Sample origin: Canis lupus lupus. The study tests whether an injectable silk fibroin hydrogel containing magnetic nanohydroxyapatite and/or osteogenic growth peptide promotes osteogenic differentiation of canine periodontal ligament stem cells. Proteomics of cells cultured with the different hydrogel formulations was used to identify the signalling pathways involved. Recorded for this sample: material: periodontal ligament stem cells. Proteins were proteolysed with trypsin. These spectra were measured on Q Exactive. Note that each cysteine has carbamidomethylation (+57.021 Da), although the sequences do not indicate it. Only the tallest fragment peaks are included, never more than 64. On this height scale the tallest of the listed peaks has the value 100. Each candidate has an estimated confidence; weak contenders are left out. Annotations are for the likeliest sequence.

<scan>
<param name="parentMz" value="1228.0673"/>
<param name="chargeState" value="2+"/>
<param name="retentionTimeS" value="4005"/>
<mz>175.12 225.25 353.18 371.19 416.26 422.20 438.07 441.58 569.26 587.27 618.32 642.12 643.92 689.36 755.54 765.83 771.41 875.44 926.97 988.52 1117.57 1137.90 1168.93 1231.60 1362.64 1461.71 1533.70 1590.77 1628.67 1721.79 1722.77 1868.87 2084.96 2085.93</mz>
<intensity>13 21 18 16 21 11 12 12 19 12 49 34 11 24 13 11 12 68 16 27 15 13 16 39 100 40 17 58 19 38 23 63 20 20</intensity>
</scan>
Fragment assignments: y1 at 175.12 | b3-H2O at 353.18 | b3 at 371.19 | y3 at 416.26 | b5-H2O at 569.26 | b5 at 587.27 | y5 at 618.32 | y6 at 689.36 | y7 at 875.44 | y8 at 988.52 | y9 at 1117.57 | y10 at 1231.60 | y11 at 1362.64 | y12 at 1461.71 | y13 at 1590.77 | y14 at 1721.79 | y15 at 1868.87 | y17 at 2084.96
Likeliest peptide: ELQSEFMEVMNEIWASDQIR
Reliability: 99%
Could also be: none close
Modified residues: none; Formula: C106H163N27O36S2; Precursor mass error: +0.2 ppm; Share of listed intensity explained: 71%; Bond coverage: 14 of 19; Source protein: Trifunctional enzyme subunit alpha, mitochondrial (HADHA, A0A8C0RD03); Position in protein: 67-86; Precursor neutral mass: 2454.120 Da; Residues whose order the peaks leave open: E1-Q3, S4-E5, S16-D17, Q18-I19